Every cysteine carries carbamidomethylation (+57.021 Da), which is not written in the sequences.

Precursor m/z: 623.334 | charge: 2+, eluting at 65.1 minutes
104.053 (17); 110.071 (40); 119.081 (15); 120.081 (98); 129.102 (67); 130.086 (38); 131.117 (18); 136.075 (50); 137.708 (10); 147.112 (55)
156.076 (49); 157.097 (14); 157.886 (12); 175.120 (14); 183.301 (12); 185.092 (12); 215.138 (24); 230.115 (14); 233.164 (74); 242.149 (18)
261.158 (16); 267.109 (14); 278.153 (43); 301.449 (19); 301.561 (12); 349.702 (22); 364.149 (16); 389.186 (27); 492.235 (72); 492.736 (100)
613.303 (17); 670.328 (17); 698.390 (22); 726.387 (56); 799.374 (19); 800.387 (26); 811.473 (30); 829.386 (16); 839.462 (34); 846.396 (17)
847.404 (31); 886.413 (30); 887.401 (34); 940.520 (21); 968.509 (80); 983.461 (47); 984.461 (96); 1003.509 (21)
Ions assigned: 104.053 -> immonium M; 129.102 -> y1-H2O; 130.086 -> y1-NH3; 147.112 -> y1; 278.153 -> y2; 389.186 -> y3-H2O; 613.303 -> b5; 698.390 -> a6; 726.387 -> b6; 811.473 -> a7; 839.462 -> b7; 940.520 -> a8; 968.509 -> b8
Top candidate: NVRDQLIEMK [99%]
Calculated monoisotopic mass: 1244.6547 Da
Explained intensity: 32%
Backbone bonds with an ion: 5 of 9
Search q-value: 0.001
Observed mass: 1244.653 Da

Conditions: Taxonomy: Sus scrofa domesticus. Proteins were cut into peptides with trypsin. Setup: Q Exactive HF, HCD.